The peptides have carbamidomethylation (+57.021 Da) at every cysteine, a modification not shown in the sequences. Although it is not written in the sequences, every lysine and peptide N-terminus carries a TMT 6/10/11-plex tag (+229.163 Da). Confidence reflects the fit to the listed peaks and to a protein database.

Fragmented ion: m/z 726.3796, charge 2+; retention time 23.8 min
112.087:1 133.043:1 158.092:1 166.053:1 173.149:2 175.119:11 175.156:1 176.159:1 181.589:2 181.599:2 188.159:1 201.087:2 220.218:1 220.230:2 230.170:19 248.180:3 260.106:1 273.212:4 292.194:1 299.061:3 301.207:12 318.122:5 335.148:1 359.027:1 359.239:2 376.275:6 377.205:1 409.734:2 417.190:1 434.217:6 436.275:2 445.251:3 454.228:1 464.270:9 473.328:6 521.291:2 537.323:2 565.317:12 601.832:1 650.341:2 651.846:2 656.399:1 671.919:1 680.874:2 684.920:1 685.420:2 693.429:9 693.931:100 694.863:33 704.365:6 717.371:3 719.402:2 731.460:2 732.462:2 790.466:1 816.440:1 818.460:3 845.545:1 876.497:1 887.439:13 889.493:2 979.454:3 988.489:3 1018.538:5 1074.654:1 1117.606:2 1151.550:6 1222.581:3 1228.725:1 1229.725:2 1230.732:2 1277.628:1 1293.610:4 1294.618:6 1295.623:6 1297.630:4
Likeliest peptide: AYTPGVAEVCR
Confidence in the match: 0.99
Modified residues: only the fixed ones; Elemental formula: C60[13C]4H103N16[15N]O19S; Intensity explained: 34%; Cleavages seen: 8 of 10; Termini: one end was not made by the enzyme; Residues the ladder does not order: P4-V6
Assigned peaks: R-NH3 immonium (112.087) | C(cam) immonium (133.043) | y1-NH3 (158.092) | y1 (175.119) | tag ion (230.170) | a1 (273.212) | b1 (301.207) | y2-NH3 (318.122) | y2 (335.148) | y3-NH3 (417.190) | y3 (434.217) | a2 (436.275) | int. PGVAE (454.228) | b2 (464.270) | a3 (537.323) | b3 (565.317) | precursor-H2O++ (717.371) | a6 (790.466) | b6 (818.460) | y8 (887.439) | b7 (889.493) | y9 (988.489) | b8 (1018.538) | b9 (1117.606) | y10 (1151.550) | b10 (1277.628)

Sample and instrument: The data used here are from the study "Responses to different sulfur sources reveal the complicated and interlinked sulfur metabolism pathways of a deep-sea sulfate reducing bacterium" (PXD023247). Taxon: Oceanidesulfovibrio marinus. Conditions of this sample: run type: fraction series; strain: CS1; material: cells. Proteolytic enzyme: trypsin. How were the spectra acquired? On Q Exactive Plus, using HCD.